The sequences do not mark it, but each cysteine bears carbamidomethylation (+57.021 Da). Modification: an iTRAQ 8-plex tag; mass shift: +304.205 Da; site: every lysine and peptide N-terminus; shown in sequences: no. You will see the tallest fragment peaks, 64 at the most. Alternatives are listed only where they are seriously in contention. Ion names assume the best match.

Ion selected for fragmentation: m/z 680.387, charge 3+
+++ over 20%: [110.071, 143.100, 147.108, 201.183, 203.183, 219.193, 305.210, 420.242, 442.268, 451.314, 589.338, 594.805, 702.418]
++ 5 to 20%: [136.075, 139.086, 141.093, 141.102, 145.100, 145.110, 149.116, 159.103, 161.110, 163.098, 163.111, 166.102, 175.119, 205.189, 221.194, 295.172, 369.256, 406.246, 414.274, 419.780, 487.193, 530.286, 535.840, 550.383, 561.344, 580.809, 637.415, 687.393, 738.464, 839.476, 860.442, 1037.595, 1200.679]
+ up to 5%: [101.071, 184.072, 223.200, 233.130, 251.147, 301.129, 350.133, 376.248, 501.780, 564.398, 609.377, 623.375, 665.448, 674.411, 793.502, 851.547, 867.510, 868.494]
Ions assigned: 451.31 y1 +K; 550.38 y2 +V; 637.42 y3 +S; 738.46 y4 +T; 851.55 y5 +L; 1037.60 y7 +GE; 1200.68 y8 +Y; 442.27 b1 +H; 589.34 b2 +F; 295.17 b2^2+; 702.42 b3 +I; 839.48 b4 +H; 420.24 b4^2+; 501.78 b5^2+ +Y; 530.29 b6^2+ +G; 594.81 b7^2+ +E; 414.27 a1; 561.34 a2; 251.15 int IH; 301.13 int HY; 350.13 int YGE; 487.19 int HYGE; 110.07 imm. H; 136.08 imm. Y; 305.21 intact tag
Proposed peptide: HFIHYGELTSVK
ID confidence: 0.99
Modifications: only the fixed ones | Chemical formula: C81[13C]14H147N23[15N]2O24 | Theoretical neutral mass: 2038.1461 Da | Intensity explained: 49% | Bond coverage: 11 of 11 | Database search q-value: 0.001 | Source protein: RRM domain-containing protein (PCOR1329_LOCUS36359, A0ABN9T7J0) | Protein positions: 69-80 | Residues the ladder does not order: none

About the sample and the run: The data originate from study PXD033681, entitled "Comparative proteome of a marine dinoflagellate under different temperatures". Species of origin: Prorocentrum donghaiense. Sample details: material: cells; medium: K medium in filtered seawater (30 psu); itraq mix: 19, 22, 25 and 28 °C, two biological replicates each. For digestion, trypsin was used. These are HCD spectra acquired on Q Exactive.